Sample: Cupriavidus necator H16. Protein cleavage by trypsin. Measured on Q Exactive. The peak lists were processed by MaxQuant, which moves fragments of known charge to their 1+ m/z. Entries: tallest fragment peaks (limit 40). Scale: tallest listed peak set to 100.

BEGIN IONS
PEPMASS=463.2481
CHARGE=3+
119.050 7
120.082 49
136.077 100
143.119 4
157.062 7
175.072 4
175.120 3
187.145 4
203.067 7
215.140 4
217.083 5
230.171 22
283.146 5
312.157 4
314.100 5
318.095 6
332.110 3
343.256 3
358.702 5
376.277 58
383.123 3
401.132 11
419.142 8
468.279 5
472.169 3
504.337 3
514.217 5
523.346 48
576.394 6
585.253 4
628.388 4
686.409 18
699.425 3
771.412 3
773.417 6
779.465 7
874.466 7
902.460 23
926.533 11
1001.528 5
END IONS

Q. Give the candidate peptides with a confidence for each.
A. SDDTIAVYFK[+229.1629] - very strong, 99%

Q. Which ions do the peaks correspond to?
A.
- 136.077: Imm-Y
- 376.277: y1
- 120.082: Imm-F
- 523.346: y2
- 230.171: intact tag
- 686.409: y3
- 401.132: b4-H2O
- 419.142: b4
- 203.067: b2
- 318.095: b3
- 217.083: DT internal
- 514.217: b5-H2O
- 314.100: DDT-H2O internal
- 175.072: a2
- 187.145: TI-CO internal
- 215.140: TI internal
- 585.253: b6-H2O
- 332.110: DDT internal

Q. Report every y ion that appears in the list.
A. y1, y2 and y3.

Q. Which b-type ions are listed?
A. b2, b3 and b4.

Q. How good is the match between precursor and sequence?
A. Against the calculated m/z of 463.2484, the error is -0.7 ppm.